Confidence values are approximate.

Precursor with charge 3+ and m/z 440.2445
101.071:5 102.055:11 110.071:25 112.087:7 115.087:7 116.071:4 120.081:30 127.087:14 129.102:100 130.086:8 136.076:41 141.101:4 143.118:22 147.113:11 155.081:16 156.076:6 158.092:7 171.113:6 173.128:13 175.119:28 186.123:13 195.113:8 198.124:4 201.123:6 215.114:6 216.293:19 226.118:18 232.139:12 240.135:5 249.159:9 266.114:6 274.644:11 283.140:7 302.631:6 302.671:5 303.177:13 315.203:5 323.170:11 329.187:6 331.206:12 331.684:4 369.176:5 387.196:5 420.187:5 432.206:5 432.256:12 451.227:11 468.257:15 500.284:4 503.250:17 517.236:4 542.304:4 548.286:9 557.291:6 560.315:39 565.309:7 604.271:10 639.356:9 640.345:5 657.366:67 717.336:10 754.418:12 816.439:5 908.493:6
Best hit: GKPQGPPPGATVGR [98%]
Modifications: none | Molecular formula: C57H95N19O17 | Calculated monoisotopic mass: 1317.7153 Da | Mass error: -2.8 ppm | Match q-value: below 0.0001 | Protein: Expressed conserved protein (EmuJ_000120800, A0A087VYL6) | Location: 406-419 | Residues whose order the peaks leave open: G1-K2, P3-Q4
Marked peaks:
y1	175.119
y2	232.139
y3	331.206
y4	432.256
y6	560.315
y7	657.366
y7^2	329.187
y8	754.418
y10	908.493
b2	186.123
b5	468.257
b6	565.309
b7^2	331.684
b9	816.439
y1-NH3	158.092
y2-NH3	215.114
y6-H2O	542.304
y7-H2O	639.356
y7-NH3	640.345
b5-NH3	451.227
b5-NH3^2	226.118
b6-NH3	548.286
b6-NH3^2	274.644
b7-NH3^2	323.170
int GP-CO	127.087
int GP	155.081
int TV-CO	173.128
int PP	195.113
int TV	201.123
int PQG	283.140
imm(Q)	101.071
imm(R-NH3)	112.087

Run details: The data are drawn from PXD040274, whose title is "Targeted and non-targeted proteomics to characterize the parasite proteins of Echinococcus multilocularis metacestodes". Sample species: Echinococcus multilocularis. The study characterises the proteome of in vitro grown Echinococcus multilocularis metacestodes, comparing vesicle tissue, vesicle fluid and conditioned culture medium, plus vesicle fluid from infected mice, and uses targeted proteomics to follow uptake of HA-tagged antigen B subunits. Experimental condition: material: metacestode vesicle tissue; method: nanoLC C18, Q Exactive, data-dependent label-free. Digested with trypsin. Fragmentation method: HCD.